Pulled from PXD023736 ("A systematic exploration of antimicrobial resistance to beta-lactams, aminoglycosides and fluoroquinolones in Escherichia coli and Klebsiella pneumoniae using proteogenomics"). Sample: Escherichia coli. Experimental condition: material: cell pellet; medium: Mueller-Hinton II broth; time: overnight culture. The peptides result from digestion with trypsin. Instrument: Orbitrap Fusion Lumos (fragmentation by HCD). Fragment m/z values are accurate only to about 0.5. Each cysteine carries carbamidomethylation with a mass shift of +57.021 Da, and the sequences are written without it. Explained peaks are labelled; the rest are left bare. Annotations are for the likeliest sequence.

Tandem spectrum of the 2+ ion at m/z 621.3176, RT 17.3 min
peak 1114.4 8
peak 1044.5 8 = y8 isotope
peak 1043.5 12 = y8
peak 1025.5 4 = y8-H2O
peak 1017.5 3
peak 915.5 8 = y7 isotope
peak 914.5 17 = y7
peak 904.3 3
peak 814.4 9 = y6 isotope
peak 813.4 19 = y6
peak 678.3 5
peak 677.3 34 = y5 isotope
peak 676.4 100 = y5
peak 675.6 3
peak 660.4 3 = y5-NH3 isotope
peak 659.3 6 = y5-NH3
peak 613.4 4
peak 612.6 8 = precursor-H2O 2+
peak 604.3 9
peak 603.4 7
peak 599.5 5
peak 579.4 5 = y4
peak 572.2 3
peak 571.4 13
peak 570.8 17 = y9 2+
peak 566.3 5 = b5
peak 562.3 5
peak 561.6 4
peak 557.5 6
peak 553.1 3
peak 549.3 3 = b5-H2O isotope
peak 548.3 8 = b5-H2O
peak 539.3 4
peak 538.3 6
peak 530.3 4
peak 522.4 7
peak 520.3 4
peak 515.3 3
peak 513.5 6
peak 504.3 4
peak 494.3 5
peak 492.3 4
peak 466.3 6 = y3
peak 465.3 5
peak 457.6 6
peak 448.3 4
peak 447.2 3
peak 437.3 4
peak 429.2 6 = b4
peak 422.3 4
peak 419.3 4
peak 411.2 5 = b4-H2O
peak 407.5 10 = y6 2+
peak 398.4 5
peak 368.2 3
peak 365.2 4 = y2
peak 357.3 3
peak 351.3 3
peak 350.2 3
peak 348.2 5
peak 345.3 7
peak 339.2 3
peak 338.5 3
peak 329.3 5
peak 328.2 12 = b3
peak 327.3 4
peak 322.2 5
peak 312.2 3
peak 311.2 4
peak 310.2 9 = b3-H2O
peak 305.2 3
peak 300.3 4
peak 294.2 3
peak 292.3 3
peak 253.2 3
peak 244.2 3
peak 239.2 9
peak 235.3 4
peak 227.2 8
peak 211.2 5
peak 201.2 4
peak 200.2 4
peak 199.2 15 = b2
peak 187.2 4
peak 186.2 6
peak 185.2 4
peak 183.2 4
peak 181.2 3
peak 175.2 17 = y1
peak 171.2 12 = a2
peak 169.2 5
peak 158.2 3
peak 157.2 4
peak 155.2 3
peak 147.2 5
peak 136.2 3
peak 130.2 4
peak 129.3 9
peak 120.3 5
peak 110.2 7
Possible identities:
  TPETHPLTW[Trp->Kynurenin]R [90%]
PTMs: oxidation to kynurenine on W9 | Molecular formula: C55H84N16O17 | Theoretical neutral mass: 1240.6200 Da | Precursor error: +0.5 ppm | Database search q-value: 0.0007 | Taxon: Escherichia coli | Precursor neutral mass: 1240.621 Da | Order not fixed by the main ion series: none